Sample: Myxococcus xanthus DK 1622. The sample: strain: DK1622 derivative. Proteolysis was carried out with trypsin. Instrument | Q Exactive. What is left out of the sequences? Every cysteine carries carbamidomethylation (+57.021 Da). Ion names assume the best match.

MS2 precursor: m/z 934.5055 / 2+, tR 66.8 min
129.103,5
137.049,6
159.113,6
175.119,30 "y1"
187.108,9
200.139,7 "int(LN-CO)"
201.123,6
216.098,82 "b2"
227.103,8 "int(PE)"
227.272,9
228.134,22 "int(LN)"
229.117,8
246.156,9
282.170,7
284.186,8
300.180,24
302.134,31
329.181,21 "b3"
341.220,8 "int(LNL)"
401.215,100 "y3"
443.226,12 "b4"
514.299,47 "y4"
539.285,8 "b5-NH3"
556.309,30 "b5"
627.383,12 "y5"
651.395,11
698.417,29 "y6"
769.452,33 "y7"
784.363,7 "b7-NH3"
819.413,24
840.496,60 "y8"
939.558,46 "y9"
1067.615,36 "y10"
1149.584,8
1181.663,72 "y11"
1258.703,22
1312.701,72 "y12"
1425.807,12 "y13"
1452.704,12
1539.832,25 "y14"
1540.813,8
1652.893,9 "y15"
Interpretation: SQLNLMNQVAAAILPER (confidence 0.99)
PTMs: none
Molecular formula: C80H138N24O25S
Theoretical neutral mass: 1866.9986 Da
Explained intensity: 79%
Bonds covered: 14 of 16
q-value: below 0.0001
Species: Myxococcus xanthus
Neutral mass: 1866.996 Da
Order taken from the database: S1-Q2, P15-E16